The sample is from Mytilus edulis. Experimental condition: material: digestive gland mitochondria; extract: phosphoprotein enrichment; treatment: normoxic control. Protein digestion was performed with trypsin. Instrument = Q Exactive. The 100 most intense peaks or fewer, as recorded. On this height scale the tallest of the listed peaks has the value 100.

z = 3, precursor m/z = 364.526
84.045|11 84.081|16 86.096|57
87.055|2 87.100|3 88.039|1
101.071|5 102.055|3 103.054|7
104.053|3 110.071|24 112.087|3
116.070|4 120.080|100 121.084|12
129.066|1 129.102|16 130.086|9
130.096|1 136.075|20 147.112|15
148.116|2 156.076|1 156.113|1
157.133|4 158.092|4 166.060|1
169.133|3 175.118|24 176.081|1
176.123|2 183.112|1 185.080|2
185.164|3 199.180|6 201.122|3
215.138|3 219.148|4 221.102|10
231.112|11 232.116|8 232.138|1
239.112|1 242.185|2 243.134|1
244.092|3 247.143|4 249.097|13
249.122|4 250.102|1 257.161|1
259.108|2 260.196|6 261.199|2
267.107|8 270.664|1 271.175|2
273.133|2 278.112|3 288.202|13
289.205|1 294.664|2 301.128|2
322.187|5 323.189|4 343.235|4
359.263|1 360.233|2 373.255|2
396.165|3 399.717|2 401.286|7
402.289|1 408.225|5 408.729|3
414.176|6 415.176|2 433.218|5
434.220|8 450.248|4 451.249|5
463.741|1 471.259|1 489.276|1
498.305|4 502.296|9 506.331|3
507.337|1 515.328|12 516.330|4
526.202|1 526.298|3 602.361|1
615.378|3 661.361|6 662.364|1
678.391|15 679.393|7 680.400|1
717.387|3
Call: FEHYNLIR (prob. 99%)
Calculated monoisotopic mass: 1090.5560 Da; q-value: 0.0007; Precursor neutral mass: 1090.556 Da
Annotation:
y1+ 175.118
y2+ 288.202
y3+ 401.286
y4+ 515.328
y5+ 678.391
y6++ 408.225
b3+ 414.176
y1-NH3+ 158.092
y2-NH3+ 271.175
y4-NH3+ 498.305
y5-NH3+ 661.361
y6-NH3++ 399.717
y7-H2O++ 463.741
b2-H2O+ 259.108
b3-H2O+ 396.165
a2+ 249.122
internal EH-CO 239.112
internal EH-H2O 249.097
internal EH 267.107
internal HY-CO 273.133
internal YN 278.112
internal HY 301.128
imm(E-H2O) 84.045
imm(L/I) 86.096
imm(N) 87.055
imm(E) 102.055
imm(H) 110.071
imm(R-NH3) 112.087
imm(F) 120.080
imm(Y) 136.075
imm(L/I) iso1 87.100
imm(F) iso1 121.084
y1+ iso1 176.123
internal EH-H2O iso1 250.102
y2+ iso1 289.205
y3+ iso1 402.289
y6++ iso1 408.729
b3+ iso1 415.176
y4+ iso1 516.330
y5-NH3+ iso1 662.364
y5+ iso1 679.393
y5+ iso2 680.400